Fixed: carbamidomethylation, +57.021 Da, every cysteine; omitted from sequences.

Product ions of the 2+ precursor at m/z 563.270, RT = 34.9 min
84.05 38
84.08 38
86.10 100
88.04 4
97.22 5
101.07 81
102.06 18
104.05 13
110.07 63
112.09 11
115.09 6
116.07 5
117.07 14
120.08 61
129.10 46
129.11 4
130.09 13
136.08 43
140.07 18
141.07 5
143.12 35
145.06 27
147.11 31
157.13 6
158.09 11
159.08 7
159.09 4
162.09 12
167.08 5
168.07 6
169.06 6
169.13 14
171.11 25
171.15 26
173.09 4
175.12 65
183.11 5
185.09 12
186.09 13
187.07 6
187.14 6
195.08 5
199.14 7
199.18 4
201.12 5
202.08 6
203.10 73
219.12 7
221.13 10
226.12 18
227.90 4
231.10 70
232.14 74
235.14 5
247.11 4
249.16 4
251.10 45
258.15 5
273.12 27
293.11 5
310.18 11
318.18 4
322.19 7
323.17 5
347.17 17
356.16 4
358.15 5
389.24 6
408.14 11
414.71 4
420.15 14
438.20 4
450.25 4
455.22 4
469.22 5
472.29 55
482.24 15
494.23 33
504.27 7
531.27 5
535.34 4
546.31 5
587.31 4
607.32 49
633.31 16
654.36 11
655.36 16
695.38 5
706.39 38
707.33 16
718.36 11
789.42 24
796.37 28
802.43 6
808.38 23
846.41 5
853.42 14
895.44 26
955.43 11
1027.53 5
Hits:
1. SGQM(ox)VLFDGR: 0.99
Modified residues: oxidation on M4
Chemical formula: C47H76N14O16S
Calculated monoisotopic mass: 1124.5284 Da
Explained intensity: 41%
Backbone bonds with an ion: 8 of 9
Residues the ladder does not order: S1-G2
Peak annotations: 86.10 [immonium L/I] | 101.07 [immonium Q] | 232.14 [y2] | 175.12 [y1] | 120.08 [immonium F] | 607.32 [y5] | 84.05 [immonium Q-NH3] | 706.39 [y6] | 494.23 [y4] | 145.06 [b2] | 273.12 [b3] | 789.42 [y7-CH4SO] | 347.17 [y3] | 482.24 [y8-H2O 2+] | 853.42 [y7] | 420.15 [b4] | 117.07 [a2] | 104.05 [immonium M] | 112.09 [immonium R-NH3] | 158.09 [y1-NH3] | 531.27 [precursor-CH4SO 2+] | 88.04 [immonium D] | 455.22 [b5-CH4SO] | 356.16 [b4-CH4SO]

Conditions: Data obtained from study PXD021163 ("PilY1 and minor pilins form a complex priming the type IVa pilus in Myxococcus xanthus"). organism=Myxococcus xanthus DK 1622. Sample conditions: strain: DK1622 derivative. Enzyme: trypsin. Spectrometer: Q Exactive.